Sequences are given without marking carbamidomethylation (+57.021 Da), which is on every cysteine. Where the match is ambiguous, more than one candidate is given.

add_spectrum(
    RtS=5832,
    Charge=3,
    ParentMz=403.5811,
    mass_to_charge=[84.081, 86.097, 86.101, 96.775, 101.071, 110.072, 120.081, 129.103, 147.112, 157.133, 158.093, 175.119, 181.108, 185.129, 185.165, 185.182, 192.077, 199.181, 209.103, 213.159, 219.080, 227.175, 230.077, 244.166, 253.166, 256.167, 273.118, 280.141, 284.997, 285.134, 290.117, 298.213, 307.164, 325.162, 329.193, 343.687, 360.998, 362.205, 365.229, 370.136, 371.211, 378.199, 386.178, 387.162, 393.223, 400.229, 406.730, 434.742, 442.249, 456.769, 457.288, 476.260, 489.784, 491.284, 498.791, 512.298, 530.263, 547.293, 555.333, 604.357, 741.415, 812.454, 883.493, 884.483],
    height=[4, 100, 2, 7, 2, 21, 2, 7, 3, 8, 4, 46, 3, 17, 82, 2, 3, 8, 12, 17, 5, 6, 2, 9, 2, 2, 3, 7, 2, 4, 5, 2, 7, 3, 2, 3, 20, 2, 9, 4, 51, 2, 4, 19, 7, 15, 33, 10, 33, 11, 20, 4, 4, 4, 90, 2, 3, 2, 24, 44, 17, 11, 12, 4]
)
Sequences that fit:
- VLLAAHFGRPK: almost certain
Mods: none
Error: +2.1 ppm
Explained intensity: 75%
Cleavages seen: 9 of 10
Neutral mass: 1207.721 Da
Ion assignments: 147.112 y1; 244.166 y2; 457.288 y4; 604.357 y5; 741.415 y6; 371.211 y6++; 812.454 y7; 406.730 y7++; 883.493 y8; 442.249 y8++; 498.791 y9++; 555.333 y10++; 213.159 b2; 129.103 y1-H2O; 185.165 a2; 157.133 internal LA-CO; 181.108 internal AH-CO; 185.129 internal LA; 199.181 internal LL-CO; 209.103 internal AH; 227.175 internal LL; 256.167 internal LAA; 280.141 internal AAH; 285.134 internal HF; 298.213 internal LLA; 393.223 internal LAAH; 84.081 immonium K-NH3; 86.097 immonium L/I; 110.072 immonium H; 120.081 immonium F

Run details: The proteins had been digested by trypsin. Mass spectrometer Q Exactive, fragmentation HCD.